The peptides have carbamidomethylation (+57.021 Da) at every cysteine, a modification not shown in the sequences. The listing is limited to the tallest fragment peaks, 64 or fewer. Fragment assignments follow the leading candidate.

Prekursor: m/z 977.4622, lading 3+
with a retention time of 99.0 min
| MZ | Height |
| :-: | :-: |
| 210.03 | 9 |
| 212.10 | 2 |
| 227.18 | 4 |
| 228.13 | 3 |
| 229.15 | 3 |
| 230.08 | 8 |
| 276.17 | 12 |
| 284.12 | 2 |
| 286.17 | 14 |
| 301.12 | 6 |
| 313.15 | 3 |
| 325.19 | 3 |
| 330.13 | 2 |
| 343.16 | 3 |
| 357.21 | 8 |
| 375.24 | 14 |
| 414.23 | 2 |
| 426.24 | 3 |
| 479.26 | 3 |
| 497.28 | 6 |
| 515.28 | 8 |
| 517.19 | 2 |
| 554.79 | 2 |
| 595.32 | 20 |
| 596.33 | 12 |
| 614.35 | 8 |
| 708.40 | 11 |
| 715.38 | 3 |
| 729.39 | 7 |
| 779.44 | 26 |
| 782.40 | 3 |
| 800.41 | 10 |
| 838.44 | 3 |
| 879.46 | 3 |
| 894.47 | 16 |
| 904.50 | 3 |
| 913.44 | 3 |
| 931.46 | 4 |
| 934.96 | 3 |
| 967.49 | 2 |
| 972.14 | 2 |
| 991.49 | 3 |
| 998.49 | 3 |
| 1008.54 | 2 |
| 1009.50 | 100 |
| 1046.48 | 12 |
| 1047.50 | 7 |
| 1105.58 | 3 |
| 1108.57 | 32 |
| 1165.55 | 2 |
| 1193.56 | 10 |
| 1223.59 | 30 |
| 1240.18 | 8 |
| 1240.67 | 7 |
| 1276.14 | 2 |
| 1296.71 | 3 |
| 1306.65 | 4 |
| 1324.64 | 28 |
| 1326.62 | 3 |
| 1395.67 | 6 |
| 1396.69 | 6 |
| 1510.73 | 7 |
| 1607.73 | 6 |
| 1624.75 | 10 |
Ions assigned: 276.17 is y2 +TR; 375.24 is y3 +V; 595.32 is y5 +GY; 708.40 is y6 +L; 779.44 is y7 +A; 894.47 is y8 +D; 1009.50 is y9 +N(deam); 1108.57 is y10 +V; 554.79 is y10^2; 1223.59 is y11 +D; 1324.64 is y12 +T; 1395.67 is y13 +A; 1624.75 is y15 +ND; 286.17 is b3 +TAL; 357.21 is b4 +A; 515.28 is b6 +SA; 614.35 is b7 +V; 800.41 is b9 +DA; 931.46 is b10 +M; 1046.48 is b11 +D; 1193.56 is b12 +F; 991.49 is y9-18; 1607.73 is y15-17; 426.24 is b5-18; 497.28 is b6-18; 782.40 is b9-18; 913.44 is b10-18; 228.13 is int IN; 230.08 is int ND; 301.12 is int NDA; 330.13 is int DVN(deam); 343.16 is int IND; 1396.69 is y13 isotope
Sequences that fit: {"TALASAVDAMDFINDATDVN(deam)DALGYVTR": "99%"}
Modifications: deamidation on N20; Elemental formula: C125H196N32O47S; Explained intensity: 78%; Bond coverage: 20 of 27; Protein: Collagen alpha-1(VI) chain (COL6A1, P12109); Protein positions: 898-925; Neutral mass: 2929.365 Da; Order taken from the database: T1-L3, S5-A6, D8-A9, N14-D15, G24-Y25, T27-R28

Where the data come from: The sample analysed here came from Homo sapiens. Sample details: material: lung tissue; clinical group: adjacent non-malignant lung tissue; method: nanoLC-MS/MS, Q Exactive Plus, data-dependent, label-free. How were the ions fragmented? By HCD.